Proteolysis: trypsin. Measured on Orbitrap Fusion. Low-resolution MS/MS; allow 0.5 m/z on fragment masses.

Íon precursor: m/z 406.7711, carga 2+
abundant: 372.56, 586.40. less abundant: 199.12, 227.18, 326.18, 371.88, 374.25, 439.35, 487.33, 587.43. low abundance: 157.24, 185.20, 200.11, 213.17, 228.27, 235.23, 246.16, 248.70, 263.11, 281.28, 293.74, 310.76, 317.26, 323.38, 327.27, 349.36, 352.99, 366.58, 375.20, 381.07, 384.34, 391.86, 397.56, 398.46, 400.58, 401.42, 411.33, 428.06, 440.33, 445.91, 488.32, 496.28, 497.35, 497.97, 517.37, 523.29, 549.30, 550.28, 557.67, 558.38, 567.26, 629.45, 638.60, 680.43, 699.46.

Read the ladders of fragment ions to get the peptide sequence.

Precursor record: m/z 406.7711 | charge 2+ | neutral mass 811.528 Da.

With water plus a proton (19.018) as the starting point, the y ladder from the C-terminus reads:
y? 317.26: +298.24 = unidentified residues
y? 374.25: +56.99 = G
y? 487.33: +113.08 = L/I
y? 586.40: +99.07 = V
y? 699.46: +113.06 = L/I
Last y ion to whole peptide (MH+): 113.07 = L/I

b series, N-terminal residue first, counted from a proton (1.007):
b2 227.18: +226.17 = possibly E + P, or L/I + L/I (order not shown)
b3 326.18: +99.00 = V
b4 439.35: +113.17 = L/I
b5 496.28: +56.93 = G
Final b -> MH+ less water: 298.24 = unidentified residues

That gives LLVLG[298.24 Da]; these steps do not settle the rest. Any L could be I.

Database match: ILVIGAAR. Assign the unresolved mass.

- AAR: calculated 298.175, observed 298.24
Peptide mass: 811.528 Da (calculated).

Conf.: confident
Fragment ions: 317.26: y3, 374.25: y4, 487.33: y5, 586.40: y6, 293.74: y6^2+, 699.46: y7, 227.18: b2, 326.18: b3, 439.35: b4, 496.28: b5, 549.30: b6-H2O, 199.12: a2, 411.33: a4, 375.20: y4 isotope, 440.33: b4 isotope, 488.32: y5 isotope, 497.35: b5 isotope, 587.43: y6 isotope